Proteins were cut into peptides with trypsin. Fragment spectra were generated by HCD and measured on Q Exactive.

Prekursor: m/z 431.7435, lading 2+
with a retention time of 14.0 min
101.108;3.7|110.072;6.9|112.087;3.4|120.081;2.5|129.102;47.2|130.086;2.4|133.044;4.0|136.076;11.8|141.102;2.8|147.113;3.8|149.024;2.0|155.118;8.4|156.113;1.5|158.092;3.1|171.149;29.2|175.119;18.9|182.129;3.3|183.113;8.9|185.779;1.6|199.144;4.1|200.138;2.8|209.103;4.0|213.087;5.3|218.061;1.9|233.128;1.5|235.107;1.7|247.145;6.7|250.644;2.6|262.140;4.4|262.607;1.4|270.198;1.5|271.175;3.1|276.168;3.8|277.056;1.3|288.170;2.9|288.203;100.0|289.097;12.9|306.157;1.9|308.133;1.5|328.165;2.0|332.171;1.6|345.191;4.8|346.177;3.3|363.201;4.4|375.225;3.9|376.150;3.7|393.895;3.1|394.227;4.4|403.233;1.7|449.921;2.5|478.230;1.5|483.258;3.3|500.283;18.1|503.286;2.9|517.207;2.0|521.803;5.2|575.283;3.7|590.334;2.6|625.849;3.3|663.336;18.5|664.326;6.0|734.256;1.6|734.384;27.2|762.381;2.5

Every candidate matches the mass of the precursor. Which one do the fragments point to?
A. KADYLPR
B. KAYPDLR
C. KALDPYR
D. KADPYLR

Answer B: KAYPDLR. b and y ions matched in the spectrum: 6 for A, 11 for B, 5 for C and 7 for D.

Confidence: 0.99
Peak assignments:
a1: 101.108
imm R-NH3: 112.087
imm Y: 136.076
y1-NH3: 158.092
y1: 175.119
b2-H2O: 182.129
b2-NH3: 183.113
b2: 200.138
int PD: 213.087
int AY: 235.107
y4(2+): 250.644
y2-NH3: 271.175
y2: 288.203
y5(2+): 332.171
b3-H2O: 345.191
b3-NH3: 346.177
b3: 363.201
int YPD: 376.150
y3: 403.233
y4-NH3: 483.258
y4: 500.283
b5: 575.283
y5: 663.336
y6: 734.384